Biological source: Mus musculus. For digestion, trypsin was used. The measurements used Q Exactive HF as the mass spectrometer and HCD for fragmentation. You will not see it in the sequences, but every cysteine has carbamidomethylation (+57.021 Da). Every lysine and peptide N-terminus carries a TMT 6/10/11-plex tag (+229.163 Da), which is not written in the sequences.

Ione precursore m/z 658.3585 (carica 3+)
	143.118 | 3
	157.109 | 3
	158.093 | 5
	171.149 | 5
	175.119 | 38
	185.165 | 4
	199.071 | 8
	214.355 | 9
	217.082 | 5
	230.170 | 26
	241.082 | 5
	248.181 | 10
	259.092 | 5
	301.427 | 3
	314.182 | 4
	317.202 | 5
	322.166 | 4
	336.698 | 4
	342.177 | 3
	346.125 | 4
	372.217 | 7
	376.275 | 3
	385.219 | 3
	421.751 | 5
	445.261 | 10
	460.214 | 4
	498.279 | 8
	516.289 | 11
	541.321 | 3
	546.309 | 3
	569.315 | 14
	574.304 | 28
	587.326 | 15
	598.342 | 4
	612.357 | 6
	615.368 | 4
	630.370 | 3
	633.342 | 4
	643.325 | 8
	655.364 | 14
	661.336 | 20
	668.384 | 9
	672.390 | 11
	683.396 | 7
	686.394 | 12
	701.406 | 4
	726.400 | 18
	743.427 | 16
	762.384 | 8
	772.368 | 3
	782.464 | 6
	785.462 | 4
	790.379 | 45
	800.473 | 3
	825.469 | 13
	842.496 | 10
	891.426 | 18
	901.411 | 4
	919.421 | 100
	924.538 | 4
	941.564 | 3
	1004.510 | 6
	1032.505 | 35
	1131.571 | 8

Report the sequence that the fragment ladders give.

Precursor: m/z 658.3585; charge: 3+; neutral mass: 1972.054 Da.

From the C-terminus, the y series, with water plus one proton (19.018) as its origin:
y1 175.119: +156.101 = R
y? 615.368: +440.249 = a stretch that the mass alone does not identify
y? 672.390: +57.022 = G
y? 743.427: +71.037 = A
y? 842.496: +99.069 = V
y? 941.564: +99.068 = V
From the final y ion to the full peptide (MH+): 1031.50 = a stretch that the mass alone does not identify

b series | from N-terminus | start H+ (1.007):
b1 317.202: +316.195 = S with the terminal +229.16
b2 445.261: +128.059 = Q
b3 574.304: +129.043 = E
b4 661.336: +87.032 = S
b5 790.379: +129.043 = E
b6 919.421: +129.042 = E
b7 1032.505: +113.084 = L/I
b8 1131.571: +99.066 = V

These steps get as far as SQESEELVVAG<440.249>R, leaving the gaps open. L = Leu or Ile.

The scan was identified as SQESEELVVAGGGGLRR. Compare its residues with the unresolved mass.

440.249 Da is GGGLR, whose residues add up to 440.250.
The peptide's calculated mass is 1972.054 Da.

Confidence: confident
Matched peaks: 175.119 y1, 615.368 y6, 672.390 y7, 336.698 y7²⁺, 743.427 y8, 372.217 y8²⁺, 842.496 y9, 421.751 y9²⁺, 941.564 y10, 317.202 b1, 445.261 b2, 574.304 b3, 661.336 b4, 790.379 b5, 919.421 b6, 1032.505 b7, 1131.571 b8, 157.109 y1-H2O, 158.093 y1-NH3, 541.321 y5-NH3, 598.342 y6-NH3, 655.364 y7-NH3, 726.400 y8-NH3, 825.469 y9-NH3, 924.538 y10-NH3, 643.325 b4-H2O, 772.368 b5-H2O, 901.411 b6-H2O, 546.309 a3, 633.342 a4, 762.384 a5, 891.426 a6, 1004.510 a7, 199.071 int. ES-H2O, 217.082 int. ES, 241.082 int. EE-H2O, 259.092 int. EE, 346.125 int. ESE, 230.170 intact tag